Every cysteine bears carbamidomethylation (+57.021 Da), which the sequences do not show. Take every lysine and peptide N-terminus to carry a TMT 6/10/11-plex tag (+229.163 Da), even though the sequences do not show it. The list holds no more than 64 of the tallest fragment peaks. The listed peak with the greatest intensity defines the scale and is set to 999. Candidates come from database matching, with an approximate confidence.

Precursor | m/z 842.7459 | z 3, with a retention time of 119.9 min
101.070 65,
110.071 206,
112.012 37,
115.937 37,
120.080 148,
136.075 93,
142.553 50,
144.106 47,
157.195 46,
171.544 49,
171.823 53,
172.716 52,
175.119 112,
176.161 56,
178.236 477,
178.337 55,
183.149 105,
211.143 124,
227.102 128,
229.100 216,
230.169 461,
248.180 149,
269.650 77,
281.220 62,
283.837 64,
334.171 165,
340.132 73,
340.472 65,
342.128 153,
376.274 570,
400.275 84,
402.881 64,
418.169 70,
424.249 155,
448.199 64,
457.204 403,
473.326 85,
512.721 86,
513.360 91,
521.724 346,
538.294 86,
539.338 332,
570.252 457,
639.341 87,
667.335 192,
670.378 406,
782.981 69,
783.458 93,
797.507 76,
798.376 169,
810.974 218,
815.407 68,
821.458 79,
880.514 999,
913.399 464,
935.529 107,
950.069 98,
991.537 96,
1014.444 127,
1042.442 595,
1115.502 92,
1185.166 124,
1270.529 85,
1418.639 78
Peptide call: GHNEMDEPMFTQPLMYK
Est. probability: 99%
Alternatives: none close
PTMs: only the fixed ones; Formula: C106[13C]8H174N24[15N]2O32S3; Mass error: +0.0 ppm; Bond coverage: 13 of 16; Neutral mass: 2525.216 Da
Assignments: y5 880.514 | b7 1042.442 | y1 376.274 | b6 913.399 | intact tag 230.169 | b8^2+ 570.252 | y3 670.378 | b6^2+ 457.204 | b7^2+ 521.724 | y2 539.338 | int(PM) 229.100 | imm(H) 110.071 | b4 667.335 | b5 798.376 | b4^2+ 334.171 | b2 424.249 | int(DEP) 342.128 | imm(F) 120.080 | int(EP) 227.102 | a7 1014.444 | int(PL) 211.143 | int(PL-CO) 183.149 | y6-NH3 991.537 | y4 783.458 | imm(Y) 136.075 | a4 639.341 | b3 538.294 | b7-H2O^2+ 512.721 | b9 1270.529 | b3^2+ 269.650 | imm(Q) 101.070 | b6-H2O^2+ 448.199

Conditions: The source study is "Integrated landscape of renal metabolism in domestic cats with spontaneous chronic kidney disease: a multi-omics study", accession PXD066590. In terms of species, the sample is from Felis catus. Digested with trypsin. Mass spectrometer used: Orbitrap Fusion Lumos.